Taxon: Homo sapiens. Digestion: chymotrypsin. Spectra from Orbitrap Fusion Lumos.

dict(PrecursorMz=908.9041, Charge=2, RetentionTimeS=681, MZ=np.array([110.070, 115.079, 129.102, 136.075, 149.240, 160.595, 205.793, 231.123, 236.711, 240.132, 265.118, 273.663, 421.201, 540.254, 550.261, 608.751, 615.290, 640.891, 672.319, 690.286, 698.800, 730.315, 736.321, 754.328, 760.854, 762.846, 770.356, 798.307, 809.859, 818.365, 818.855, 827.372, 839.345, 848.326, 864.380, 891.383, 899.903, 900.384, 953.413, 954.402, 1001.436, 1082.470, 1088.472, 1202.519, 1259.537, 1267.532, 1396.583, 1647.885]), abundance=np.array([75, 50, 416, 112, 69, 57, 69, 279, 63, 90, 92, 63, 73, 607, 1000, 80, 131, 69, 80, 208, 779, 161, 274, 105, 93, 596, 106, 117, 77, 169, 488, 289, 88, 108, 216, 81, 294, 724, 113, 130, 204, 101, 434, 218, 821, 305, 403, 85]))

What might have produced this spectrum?
YEKHGNSHQGEPRDY
Conf.: very high

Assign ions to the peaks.
y4 = 550.26 | y6 = 736.32 | y7 = 864.38 | y8 = 1001.44 | y9 = 1088.47 | y10 = 1202.52 | y11 = 1259.54 | y12 = 1396.58 | y12 2+ = 698.80 | y13 2+ = 762.85 | y14 2+ = 827.37 | b3 = 421.20 | b5 = 615.29 | b8 = 953.41 | b11 = 1267.53 | b13 2+ = 760.85 | b14 2+ = 818.37 | y12-NH3 2+ = 690.29 | y13-NH3 2+ = 754.33 | y14-NH3 2+ = 818.86 | b4-H2O = 540.25 | b14-NH3 2+ = 809.86 | a2 = 265.12 | p-H2O 2+ = 899.90 | p-NH3 2+ = 900.38 | imm H = 110.07 | imm Y = 136.08

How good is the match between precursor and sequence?
The computed m/z is 908.9035; the error is therefore +0.6 ppm.